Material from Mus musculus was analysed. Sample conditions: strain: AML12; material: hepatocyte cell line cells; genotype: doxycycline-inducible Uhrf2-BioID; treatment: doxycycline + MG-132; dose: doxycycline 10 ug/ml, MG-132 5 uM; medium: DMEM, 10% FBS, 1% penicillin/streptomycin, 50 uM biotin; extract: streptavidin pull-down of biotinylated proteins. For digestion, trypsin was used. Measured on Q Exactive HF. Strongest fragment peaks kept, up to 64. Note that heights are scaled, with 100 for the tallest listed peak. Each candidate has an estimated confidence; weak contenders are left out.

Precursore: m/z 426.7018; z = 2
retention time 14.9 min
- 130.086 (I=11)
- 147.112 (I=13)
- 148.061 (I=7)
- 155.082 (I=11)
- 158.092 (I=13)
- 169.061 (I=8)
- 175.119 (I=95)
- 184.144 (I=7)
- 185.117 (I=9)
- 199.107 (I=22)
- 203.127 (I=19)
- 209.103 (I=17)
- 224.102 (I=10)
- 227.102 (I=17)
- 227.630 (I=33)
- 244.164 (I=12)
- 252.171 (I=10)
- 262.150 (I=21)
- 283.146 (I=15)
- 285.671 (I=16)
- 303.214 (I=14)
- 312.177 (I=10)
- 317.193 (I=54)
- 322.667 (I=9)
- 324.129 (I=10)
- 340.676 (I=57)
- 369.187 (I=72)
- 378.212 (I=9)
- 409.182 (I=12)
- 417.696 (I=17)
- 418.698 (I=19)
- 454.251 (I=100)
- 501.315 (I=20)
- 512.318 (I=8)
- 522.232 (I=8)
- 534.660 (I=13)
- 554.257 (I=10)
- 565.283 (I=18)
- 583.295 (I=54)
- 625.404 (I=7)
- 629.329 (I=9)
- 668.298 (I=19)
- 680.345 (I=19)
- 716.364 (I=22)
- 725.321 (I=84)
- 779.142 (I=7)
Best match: DGPEHAAR
Match confidence: high, 99%
PTMs: none
Calculated monoisotopic mass: 851.3886 Da
Precursor mass error: +0.5 ppm
Explained intensity: 60%
Cleavages seen: 6 of 7
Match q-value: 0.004
Order not fixed by the main ion series: none
Fragment assignments:
  155.082 int(GP)
  158.092 y1-NH3
  175.119 y1
  199.107 int(PE-CO)
  209.103 int(HA)
  227.102 int(PE)
  227.630 y4²⁺
  283.146 y5-H2O²⁺
  317.193 y3
  340.676 y6²⁺
  369.187 y7²⁺
  409.182 int(EHAA)
  417.696 precursor-H2O²⁺
  454.251 y4
  565.283 y5-H2O
  583.295 y5
  680.345 y6